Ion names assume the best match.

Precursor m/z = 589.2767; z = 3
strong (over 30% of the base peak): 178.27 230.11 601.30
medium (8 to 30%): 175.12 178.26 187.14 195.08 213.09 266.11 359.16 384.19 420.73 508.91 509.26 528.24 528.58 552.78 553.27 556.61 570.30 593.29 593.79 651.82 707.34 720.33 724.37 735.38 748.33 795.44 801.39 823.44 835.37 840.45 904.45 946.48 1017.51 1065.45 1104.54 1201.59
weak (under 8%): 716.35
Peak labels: y11(2+) 601.30; y11 1201.59; y10 1104.54; y10(2+) M+1 553.27; y10(2+) 552.78; y1 175.12; y9(2+) 509.26; y9 1017.51
Peptide call: QYLC(cam)PSQQSAEDLAR (0.90)
PTMs: carbamidomethylation on C4 | Chemical formula: C73H116N22O27S | Calculated mass: 1764.8101 Da | Observed mass: 1764.808 Da | Order taken from the database: Q1-C4, Q7-A14

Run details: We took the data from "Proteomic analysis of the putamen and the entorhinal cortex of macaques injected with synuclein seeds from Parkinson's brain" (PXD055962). The sample: organism: Papio (baboon). Peptides were produced with trypsin as the protease. The fragmentation method was HCD, and the measurements were made on Orbitrap Fusion Lumos.